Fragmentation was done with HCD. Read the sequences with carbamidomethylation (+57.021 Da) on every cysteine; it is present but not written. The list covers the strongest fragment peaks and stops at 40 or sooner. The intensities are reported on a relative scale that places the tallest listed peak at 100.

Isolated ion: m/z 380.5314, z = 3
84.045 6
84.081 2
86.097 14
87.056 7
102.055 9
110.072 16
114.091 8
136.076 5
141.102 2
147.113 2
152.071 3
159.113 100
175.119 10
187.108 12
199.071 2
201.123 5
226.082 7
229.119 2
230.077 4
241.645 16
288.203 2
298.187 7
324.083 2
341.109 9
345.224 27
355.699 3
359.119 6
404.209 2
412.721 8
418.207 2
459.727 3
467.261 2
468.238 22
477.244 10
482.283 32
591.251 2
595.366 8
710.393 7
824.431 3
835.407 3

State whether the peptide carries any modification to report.
No modifications to list.

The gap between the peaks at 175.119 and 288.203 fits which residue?
That is a gap of 113.084, so it matches leucine or isoleucine (L/I) (residue mass 113.084).

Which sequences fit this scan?
SVENDIHGLR
ID confidence: 0.99
Runners-up: none close

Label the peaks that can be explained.
159.11 is a2; 482.28 is y4; 345.22 is y3; 468.24 is y8-H2O^2+; 110.07 is immonium H; 241.65 is y4^2+; 86.10 is immonium L/I; 187.11 is b2; 175.12 is y1; 477.24 is y8^2+; 341.11 is int(END-H2O); 102.06 is immonium E; 412.72 is y7^2+; 595.37 is y5; 87.06 is immonium N; 710.39 is y6; 298.19 is y5^2+; 359.12 is int(END); 84.05 is immonium E-H2O; 201.12 is int(VE-CO); 230.08 is int(ND); 824.43 is y7; 355.70 is y6^2+; 229.12 is int(VE); 404.21 is y7-NH3^2+; 288.20 is y2